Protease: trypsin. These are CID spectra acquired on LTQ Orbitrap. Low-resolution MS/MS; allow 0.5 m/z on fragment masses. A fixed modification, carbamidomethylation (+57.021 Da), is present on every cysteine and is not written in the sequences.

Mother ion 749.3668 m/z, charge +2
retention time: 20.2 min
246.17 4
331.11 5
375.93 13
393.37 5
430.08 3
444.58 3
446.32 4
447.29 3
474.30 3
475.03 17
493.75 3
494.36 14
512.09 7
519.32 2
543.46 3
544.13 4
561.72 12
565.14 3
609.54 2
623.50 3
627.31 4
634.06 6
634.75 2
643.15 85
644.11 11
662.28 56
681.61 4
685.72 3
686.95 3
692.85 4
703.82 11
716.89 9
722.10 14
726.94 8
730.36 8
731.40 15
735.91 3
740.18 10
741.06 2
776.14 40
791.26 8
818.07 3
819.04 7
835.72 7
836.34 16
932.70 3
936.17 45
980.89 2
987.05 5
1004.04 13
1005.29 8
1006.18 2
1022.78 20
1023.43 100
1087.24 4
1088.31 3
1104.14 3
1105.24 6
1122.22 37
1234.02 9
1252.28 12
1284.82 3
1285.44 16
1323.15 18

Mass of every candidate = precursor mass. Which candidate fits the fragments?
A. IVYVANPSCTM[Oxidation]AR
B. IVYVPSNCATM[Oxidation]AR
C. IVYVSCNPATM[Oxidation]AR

C, i.e. IVYVSCNPATM[Oxidation]AR.

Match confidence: high, 99%
Peak assignments:
mz,ion
565.14,y5+
662.28,y6+
776.14,y7+
936.17,y8+
1023.43,y9+
512.09,y9++
1122.22,y10+
561.72,y10++
1285.44,y11+
643.15,y11++
375.93,b3+
475.03,b4+
722.10,b6+
836.34,b7+
1004.04,b9+
1252.28,b11+
1323.15,b12+
1005.29,y9-H2O+
1104.14,y10-H2O+
544.13,b5-H2O+
818.07,b7-H2O+
819.04,b7-NH3+
1087.24,b10-H2O+
740.18,precursor-H2O++